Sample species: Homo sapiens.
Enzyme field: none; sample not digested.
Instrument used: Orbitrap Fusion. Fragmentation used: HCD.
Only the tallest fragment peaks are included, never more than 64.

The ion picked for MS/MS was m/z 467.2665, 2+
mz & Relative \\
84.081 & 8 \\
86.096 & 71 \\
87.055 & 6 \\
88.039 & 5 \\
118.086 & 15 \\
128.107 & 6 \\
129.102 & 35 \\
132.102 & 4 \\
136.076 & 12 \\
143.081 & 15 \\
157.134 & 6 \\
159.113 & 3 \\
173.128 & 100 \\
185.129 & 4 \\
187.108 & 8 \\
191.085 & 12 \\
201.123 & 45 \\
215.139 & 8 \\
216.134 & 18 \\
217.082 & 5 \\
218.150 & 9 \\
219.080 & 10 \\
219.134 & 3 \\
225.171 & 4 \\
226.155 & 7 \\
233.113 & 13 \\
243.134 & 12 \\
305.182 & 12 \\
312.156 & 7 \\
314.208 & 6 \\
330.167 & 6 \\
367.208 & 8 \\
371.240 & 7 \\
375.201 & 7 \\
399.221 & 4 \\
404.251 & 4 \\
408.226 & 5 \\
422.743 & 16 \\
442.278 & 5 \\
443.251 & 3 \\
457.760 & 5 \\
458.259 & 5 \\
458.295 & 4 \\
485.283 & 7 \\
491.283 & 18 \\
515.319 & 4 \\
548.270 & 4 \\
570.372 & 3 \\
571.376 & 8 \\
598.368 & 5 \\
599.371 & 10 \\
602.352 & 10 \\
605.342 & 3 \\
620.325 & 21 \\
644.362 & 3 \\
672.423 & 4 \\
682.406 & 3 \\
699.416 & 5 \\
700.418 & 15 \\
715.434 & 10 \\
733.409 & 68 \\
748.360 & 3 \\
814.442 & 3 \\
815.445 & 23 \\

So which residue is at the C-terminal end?
It is alanine (A).

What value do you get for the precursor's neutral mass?
First m/z − 1.00728, then × 2: 932.518 Da.

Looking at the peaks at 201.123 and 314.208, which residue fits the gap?
Measured gap 113.085 versus residue mass 113.084: a match to leucine or isoleucine (L/I).

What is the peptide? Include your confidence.
SILESVSKA 99%

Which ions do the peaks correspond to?
* 218.150 = y2
* 305.182 = y3
* 404.251 = y4
* 491.283 = y5
* 620.325 = y6
* 733.409 = y7
* 367.208 = y7^2
* 201.123 = b2
* 314.208 = b3
* 443.251 = b4
* 422.743 = b8^2
* 173.128 = a2
* 458.259 = p-H2O^2
* 159.113 = int(SV-CO)
* 187.108 = int(SV)
* 215.139 = int(LE-CO)
* 216.134 = int(SK)
* 217.082 = int(ES)
* 243.134 = int(LE)
* 312.156 = int(LES-H2O)
* 330.167 = int(LES)
* 84.081 = immonium K-NH3
* 86.096 = immonium L/I
Another precursor seems to contribute: RLAGSLTDV, charge 2, m/z 466.26; its peaks: y1 118.086, y2 233.113, b5 485.283, b6 598.368, b7 699.416, b8 814.442